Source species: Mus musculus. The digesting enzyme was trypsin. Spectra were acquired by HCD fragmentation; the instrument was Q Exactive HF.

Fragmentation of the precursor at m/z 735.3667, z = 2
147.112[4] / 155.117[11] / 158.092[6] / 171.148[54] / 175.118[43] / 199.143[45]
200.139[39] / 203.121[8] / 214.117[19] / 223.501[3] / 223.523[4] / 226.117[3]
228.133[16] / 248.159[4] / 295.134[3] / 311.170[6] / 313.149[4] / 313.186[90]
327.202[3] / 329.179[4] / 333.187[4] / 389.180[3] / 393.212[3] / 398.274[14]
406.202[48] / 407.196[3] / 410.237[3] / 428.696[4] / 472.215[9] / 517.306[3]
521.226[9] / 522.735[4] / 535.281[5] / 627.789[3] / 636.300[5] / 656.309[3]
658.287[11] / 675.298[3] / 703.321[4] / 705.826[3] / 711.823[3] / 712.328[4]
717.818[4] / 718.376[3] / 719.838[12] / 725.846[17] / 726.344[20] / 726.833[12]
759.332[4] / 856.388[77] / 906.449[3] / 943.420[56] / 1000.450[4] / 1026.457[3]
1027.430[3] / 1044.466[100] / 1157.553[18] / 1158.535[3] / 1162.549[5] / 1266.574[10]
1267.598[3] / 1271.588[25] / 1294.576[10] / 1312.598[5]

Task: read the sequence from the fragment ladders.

The precursor m/z of 735.3667 at charge 2+ translates to a neutral mass of 1468.719 Da.

In the y series, reading runs from the C-terminus and begins at water plus a proton (19.018):
y1 175.118: +156.100 = R
y? 406.202: +231.084 = perhaps A + C(+57.02) (order unknown)
y? 521.226: +115.024 = D
y? 658.287: +137.061 = H
y? 759.332: +101.045 = T
y? 856.388: +97.056 = P
y? 943.420: +87.032 = S
y? 1044.466: +101.046 = T
y? 1157.553: +113.087 = L/I
y? 1271.588: +114.035 = N
The last y ion falls 198.14 short of MH+, which corresponds to maybe V + V

Stepping through the b ions from the N-terminus, beginning from a proton (1.007):
b2 199.143: +198.136 = maybe V + V
b3 313.186: +114.043 = N

So far the sequence reads <gap 198.136>NLTSPTHD<gap 231.084>R, with masses in place of the unread parts. L = Leu or Ile.

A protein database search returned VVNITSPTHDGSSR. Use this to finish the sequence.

198.136 Da is VV, whose residues add up to 198.137.
231.084 Da is GSS, whose residues add up to 231.086.
Whole peptide: calculated 1468.727 Da, measured 1468.719.

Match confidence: very strong
Fragment annotation:
mz,ion
1044.466,y10
313.186,b3
856.388,y8
943.420,y9
171.148,a2
406.202,y4
199.143,b2
175.118,y1
200.139,internal NI-28
1271.588,y12
214.117,internal VN
1157.553,y11
228.133,internal NI
658.287,y6
472.215,y9^2+
521.226,y5
311.170,internal NIT-18
158.092,y1-17
636.300,y12^2+
522.735,y10^2+
329.179,internal NIT
428.696,y8^2+
759.332,y7
389.180,y4-17
327.202,internal VNI
627.789,y12-17^2+
1027.430,y10-17
1026.457,y10-18